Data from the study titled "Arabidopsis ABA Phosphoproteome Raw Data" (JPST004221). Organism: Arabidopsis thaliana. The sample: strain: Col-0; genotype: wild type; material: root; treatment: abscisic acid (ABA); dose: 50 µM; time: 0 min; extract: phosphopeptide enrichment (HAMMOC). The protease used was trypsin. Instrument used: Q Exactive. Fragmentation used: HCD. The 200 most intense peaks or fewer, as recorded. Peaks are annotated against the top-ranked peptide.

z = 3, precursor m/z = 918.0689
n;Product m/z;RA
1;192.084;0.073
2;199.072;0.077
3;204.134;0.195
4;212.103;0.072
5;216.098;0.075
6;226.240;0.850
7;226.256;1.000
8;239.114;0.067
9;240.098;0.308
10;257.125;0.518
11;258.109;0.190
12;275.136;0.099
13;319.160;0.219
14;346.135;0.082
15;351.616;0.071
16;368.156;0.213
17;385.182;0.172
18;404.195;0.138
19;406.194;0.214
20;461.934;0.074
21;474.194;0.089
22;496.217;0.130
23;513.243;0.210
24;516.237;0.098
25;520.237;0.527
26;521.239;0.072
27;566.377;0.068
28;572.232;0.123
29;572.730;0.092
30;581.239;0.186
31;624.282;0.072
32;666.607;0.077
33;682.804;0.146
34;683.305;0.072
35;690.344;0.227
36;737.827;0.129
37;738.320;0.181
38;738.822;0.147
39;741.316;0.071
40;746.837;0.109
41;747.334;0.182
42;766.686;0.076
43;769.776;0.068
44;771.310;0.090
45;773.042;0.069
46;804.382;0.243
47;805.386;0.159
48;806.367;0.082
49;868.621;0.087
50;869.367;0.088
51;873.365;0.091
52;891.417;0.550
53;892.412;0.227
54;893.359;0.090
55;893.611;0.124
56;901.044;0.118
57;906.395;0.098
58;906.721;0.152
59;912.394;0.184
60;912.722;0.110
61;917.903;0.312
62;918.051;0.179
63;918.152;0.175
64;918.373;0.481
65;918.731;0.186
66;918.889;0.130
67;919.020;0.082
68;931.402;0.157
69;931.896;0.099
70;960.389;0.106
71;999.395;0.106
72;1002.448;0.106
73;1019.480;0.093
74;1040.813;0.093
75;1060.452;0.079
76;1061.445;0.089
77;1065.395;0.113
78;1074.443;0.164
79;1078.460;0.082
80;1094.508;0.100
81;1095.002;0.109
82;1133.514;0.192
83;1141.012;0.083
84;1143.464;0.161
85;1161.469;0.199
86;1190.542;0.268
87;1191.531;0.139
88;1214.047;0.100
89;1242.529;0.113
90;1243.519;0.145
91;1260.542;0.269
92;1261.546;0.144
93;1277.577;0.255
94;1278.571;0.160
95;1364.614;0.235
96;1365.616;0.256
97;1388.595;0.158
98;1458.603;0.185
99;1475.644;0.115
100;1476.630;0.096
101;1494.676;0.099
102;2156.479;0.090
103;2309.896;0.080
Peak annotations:
mz,ion
891.42,y(9)+
520.24,y(5)+
1260.54,b(12)+
1190.54,y(12)+
1365.62,y(14)+ isotope
1277.58,y(13)+
804.38,y(8)+
1364.61,y(14)+
690.34,y(7)+
892.41,y(9)+ isotope
319.16,y(3)+
406.19,y(4)+
1161.47,b(11)+
204.13,y(2)+
1133.51,y(11)+
1458.60,b(14)-NH3+
912.39,p-NH3+++
747.33,y(15)++ isotope
738.32,y(15)-NH3++
1074.44,b(10)+
1143.46,b(11)-H2O+
1278.57,y(13)+ isotope
805.39,y(8)+ isotope
1388.60,b(13)+
931.40,y(19)-H2O++
738.82,y(15)-NH3++ isotope
682.80,y(14)++
1243.52,b(12)-NH3+
1261.55,b(12)+ isotope
737.83,y(15)-H2O++
1475.64,b(14)+
1242.53,b(12)-H2O+
912.72,p-NH3+++ isotope
746.84,y(15)++
1002.45,y(10)-NH3+
960.39,b(9)+
931.90,y(19)-H2O++ isotope
516.24,b(5)+
1019.48,y(10)+
873.37,b(8)+
346.14,int. SSGN
216.10,int. QS
683.31,y(14)++ isotope
521.24,y(5)+ isotope
741.32,b(7)-H2O+
Possible identities:
1) IGESENENSNSVQSSGNQSNGINSN[+0.9840]GK	very high, 99%
Modifications: deamidation on N25
Calculated mass: 2751.1816 Da
Error: +1.2 ppm
Bond coverage: 18 of 26
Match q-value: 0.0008
Stretches of unproven order: I1-E5, N6-N8, G21-I22, G26-K27